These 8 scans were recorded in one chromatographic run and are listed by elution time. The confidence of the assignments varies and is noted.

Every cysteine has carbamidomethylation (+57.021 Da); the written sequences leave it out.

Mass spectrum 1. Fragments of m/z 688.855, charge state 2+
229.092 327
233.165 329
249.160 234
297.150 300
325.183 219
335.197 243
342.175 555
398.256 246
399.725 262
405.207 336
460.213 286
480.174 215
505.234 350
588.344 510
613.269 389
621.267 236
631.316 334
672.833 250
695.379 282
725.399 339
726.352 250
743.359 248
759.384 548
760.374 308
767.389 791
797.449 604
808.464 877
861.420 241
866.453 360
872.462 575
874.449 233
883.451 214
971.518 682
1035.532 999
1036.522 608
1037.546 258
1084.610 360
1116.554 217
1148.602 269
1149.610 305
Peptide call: NNLYLQM(+15.99)SHLK 98%
Monoisotopic mass: 1375.6918 Da
Matched intensity: 45%
Marked peaks:
229.092,b2+
342.175,b3+
405.207,internal YLQ
505.234,b4+
631.316,y5+
695.379,y6-CH4SO+
759.384,y6+
808.464,y7-CH4SO+
872.462,y7+
971.518,y8-CH4SO+
1035.532,y8+
1084.610,y9-CH4SO+
1148.602,y9+
1149.610,y9+ isotope

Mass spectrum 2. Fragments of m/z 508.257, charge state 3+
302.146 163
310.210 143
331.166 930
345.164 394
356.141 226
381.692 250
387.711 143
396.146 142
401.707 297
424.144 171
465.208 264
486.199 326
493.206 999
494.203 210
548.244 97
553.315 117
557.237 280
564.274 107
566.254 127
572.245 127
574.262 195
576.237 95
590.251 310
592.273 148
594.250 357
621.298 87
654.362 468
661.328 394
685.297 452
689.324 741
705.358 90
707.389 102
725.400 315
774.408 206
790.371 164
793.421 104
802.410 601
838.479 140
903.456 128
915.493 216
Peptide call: QM(+15.99)VE(-18.01)AQLATFMKK 80%
Marked peaks:
486.199,b4+
553.315,y4+
557.237,b5+
621.298,b6-CH4SO+
654.362,y5+
685.297,b6+
707.389,y6-H2O+
725.400,y6+
838.479,y7+

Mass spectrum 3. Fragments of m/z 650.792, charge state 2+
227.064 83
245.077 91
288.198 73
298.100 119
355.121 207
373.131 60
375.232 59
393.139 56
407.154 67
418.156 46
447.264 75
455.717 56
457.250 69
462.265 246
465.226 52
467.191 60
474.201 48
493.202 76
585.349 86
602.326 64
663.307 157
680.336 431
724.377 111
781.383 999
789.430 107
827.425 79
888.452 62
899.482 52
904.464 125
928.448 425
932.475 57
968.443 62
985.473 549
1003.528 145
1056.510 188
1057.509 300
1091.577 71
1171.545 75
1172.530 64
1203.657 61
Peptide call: EDAGFTW(+31.99)SSLR 90%
Monoisotopic mass: 1299.5731 Da
Matched intensity: 70%
Marked peaks:
227.064,b2-H2O+
245.077,b2+
288.198,y2+
298.100,b3-H2O+
355.121,b4-H2O+
373.131,b4+
375.232,y3+
393.139,internal W(+31.99)SS
407.154,internal TW(+31.99)S
455.717,y7-H2O++
462.265,y4+
467.191,internal FTW(+31.99)
663.307,y5-NH3+
680.336,y5+
781.383,y6+
928.448,y7+
968.443,y8-NH3+
985.473,y8+
1056.510,y9+
1171.545,y10+

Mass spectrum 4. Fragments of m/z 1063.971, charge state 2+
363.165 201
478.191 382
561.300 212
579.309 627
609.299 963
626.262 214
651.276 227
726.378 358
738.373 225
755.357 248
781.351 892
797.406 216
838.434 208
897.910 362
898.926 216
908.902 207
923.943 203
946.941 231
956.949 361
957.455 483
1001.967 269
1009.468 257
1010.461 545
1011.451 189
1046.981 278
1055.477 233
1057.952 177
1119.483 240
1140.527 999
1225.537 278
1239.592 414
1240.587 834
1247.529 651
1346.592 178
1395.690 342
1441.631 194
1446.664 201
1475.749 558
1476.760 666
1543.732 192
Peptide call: unassigned

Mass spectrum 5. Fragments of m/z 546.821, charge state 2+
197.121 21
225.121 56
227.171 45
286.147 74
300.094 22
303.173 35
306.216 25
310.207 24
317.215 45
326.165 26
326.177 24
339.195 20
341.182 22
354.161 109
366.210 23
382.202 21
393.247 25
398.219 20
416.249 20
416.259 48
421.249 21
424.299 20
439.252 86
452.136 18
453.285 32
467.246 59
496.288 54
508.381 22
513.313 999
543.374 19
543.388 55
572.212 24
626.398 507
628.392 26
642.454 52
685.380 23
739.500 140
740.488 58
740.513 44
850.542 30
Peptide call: (-18.01)-EIEIIPLQR 75%
Marked peaks:
225.121,b2+
286.147,y2-NH3+
303.173,y2+
326.177,a3+
354.161,b3+
416.259,y3+
439.252,a4+
467.246,b4+
496.288,y4-NH3+
513.313,y4+
626.398,y5+

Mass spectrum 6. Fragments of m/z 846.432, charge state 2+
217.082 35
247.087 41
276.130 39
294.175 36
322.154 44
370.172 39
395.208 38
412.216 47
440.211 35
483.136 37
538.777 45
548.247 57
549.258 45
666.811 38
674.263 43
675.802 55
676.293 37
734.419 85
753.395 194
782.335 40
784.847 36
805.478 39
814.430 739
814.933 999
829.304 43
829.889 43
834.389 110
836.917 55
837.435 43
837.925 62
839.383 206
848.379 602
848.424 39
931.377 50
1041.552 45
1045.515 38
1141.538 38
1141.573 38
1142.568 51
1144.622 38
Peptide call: no confident match

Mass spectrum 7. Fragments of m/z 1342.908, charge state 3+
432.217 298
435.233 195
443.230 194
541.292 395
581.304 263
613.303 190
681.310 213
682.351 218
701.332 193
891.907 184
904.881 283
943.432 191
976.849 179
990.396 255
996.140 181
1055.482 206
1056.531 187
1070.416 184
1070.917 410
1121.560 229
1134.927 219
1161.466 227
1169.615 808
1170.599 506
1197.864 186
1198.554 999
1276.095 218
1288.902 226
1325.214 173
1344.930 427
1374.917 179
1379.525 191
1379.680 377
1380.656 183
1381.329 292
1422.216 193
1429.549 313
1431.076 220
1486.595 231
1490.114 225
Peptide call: VNVEVSAEDLLTCCGIQCGDGCNGGYPSGAW(+31.99)SFWTK 25% or VNVEVSAEDLLTCCGIQCGDGCNGGYPSGAWSFW(+31.99)TK 10%
Same sequence; the site is what is uncertain.
Marked peaks for the leading candidate:
541.292,b5+
581.304,y4+
681.310,y11++
682.351,b7-NH3+
943.432,b9+
1056.531,b10+
1169.615,b11+
1198.554,y10+
1429.549,y25++

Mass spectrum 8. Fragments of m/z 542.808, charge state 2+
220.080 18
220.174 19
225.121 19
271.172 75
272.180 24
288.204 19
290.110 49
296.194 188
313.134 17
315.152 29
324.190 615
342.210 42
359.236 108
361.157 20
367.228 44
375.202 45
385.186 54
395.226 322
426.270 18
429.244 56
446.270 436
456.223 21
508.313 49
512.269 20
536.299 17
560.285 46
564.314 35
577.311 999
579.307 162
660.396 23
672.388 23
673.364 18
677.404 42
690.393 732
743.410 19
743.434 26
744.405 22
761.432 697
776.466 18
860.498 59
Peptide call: (-18.01)-ELVALMSAIR 75%
Marked peaks:
225.121,b2+
271.172,y2-NH3+
288.204,y2+
296.194,a3+
324.190,b3+
342.210,y3-NH3+
359.236,y3+
395.226,b4+
429.244,y4-NH3+
446.270,y4+
508.313,b5+
560.285,y5-NH3+
577.311,y5+
672.388,y6-H2O+
673.364,y6-NH3+
690.393,y6+
744.405,y7-NH3+
761.432,y7+
860.498,y8+

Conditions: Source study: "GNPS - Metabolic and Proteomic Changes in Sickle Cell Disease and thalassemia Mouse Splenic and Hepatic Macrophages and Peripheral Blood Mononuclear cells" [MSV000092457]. The sample material stems from Mus musculus. The study asks how macrophage metabolism and proteome are reprogrammed in two mouse models of beta-globin disorders: Berkeley sickle cell mice (Berk-ss) and beta-thalassemia mice (Hbbth3/+). Both are compared with background C57BL6/J mice. Spleen macrophages, liver macrophages and peripheral blood mononuclear cells were profiled by metabolomics and proteomics. Experimental condition: material: spleen macrophages; health: beta-thalassemia; genotype: Hbbth3/+ (heterozygous beta1/beta2 globin deletion). enzyme=trypsin. Data acquired on timsTOF Pro 2.